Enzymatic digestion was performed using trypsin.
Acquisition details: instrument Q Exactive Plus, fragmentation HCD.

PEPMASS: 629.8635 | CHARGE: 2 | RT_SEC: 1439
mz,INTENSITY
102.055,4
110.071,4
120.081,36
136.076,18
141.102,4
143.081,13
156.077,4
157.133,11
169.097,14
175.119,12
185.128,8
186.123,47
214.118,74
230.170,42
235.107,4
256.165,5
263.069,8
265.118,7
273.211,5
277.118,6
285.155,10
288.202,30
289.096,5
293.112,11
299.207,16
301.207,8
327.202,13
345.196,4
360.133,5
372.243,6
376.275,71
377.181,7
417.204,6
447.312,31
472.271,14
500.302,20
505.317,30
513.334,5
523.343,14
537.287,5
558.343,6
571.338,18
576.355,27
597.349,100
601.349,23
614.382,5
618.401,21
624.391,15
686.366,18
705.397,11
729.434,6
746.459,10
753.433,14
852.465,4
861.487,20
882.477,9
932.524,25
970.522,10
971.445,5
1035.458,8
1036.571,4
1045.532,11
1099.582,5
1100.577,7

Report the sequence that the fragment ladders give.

From precursor m/z 629.8635 and charge 2+, the neutral mass comes to 1257.712 Da.

y ions read from the C-terminal end; the starting point is water plus a proton (19.018):
y1 376.275: +357.257 = K(+229.16)
y2 505.317: +129.042 = E
y3 618.401: +113.084 = L/I
y4 746.459: +128.058 = Q
y5 861.487: +115.028 = D
y6 932.524: +71.037 = A
Delta (MH+ - last y): 326.20 = residues not identified by this step

b ions, from the N-terminus, starting at a proton (1.007):
b2 143.081: +142.074 = maybe A + A
b3 214.118: +71.037 = A
b4 327.202: +113.084 = L/I

That gives [gap 142.074]ALADQLEK(tmt); these steps do not settle the rest. Any L could be I.

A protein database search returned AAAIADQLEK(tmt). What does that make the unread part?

- AA: calculated 142.074, observed 142.074
Its calculated mass is 1257.713 Da, and the precursor gives 1257.712.

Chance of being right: 99%
Peaks accounted for:
102.055  immonium E
143.081  b2
186.123  a3
214.118  b3
230.170  cleaved tag
256.165  internal-AAI
299.207  a4
327.202  b4
376.275  y1
505.317  y2
618.401  y3
729.434  y4-NH3
746.459  y4
861.487  y5
932.524  y6